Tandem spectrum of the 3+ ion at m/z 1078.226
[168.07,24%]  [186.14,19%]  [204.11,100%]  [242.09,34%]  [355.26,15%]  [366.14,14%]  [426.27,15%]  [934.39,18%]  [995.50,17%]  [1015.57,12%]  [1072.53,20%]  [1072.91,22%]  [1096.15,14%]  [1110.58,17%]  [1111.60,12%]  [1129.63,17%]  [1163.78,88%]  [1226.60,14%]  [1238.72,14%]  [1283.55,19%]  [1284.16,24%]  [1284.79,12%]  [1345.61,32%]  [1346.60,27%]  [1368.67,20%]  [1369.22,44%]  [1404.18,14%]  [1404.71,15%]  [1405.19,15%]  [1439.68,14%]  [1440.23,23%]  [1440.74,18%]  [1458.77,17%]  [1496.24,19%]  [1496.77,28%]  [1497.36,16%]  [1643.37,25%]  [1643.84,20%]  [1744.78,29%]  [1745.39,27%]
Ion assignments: 995.50 (y9) | 1110.58 (y10 +N(deam)) | 1238.72 (y11 +K) | 1283.55 (y22++) | 1368.67 (y24++ +GI) | 1404.18 (y25++ +A) | 1439.68 (y26++ +A) | 1496.24 (y27++ +L) | 242.09 (b2 +IQ) | 355.26 (b3 +L) | 426.27 (b4 +A) | 1744.78 (y15-H2O) | 934.39 (b10-H2O) | 1226.60 (b12-NH3 or y21++) | 1072.53 (prec-H2O+++) | 1111.60 (y10 13C)
Possible sequences:
  IQLAAGIDGIQYVQFDYVKN(deam)GQPEQAPLR (30%)

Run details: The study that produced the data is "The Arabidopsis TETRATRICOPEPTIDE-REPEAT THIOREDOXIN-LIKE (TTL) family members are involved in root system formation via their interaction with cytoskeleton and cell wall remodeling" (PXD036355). In terms of species, the sample is from Arabidopsis thaliana. Two-week-old seedlings expressing TTL3-GFP or free GFP; anti-GFP microbead immunoprecipitation, SDC elution, reduction/alkylation, SP3 digestion, C18 stage-tip desalting; 50 cm PepMap C18 nanoLC on Orbitrap Fusion with CID and HCD ion-trap MS/MS. Conditions of this sample: material: seedlings (2-week-old); extract: anti-GFP immunoprecipitate. The proteins were cleaved with trypsin. The mass spectrometer used for acquisition was Orbitrap Fusion. Fragment m/z values are accurate only to about 0.5.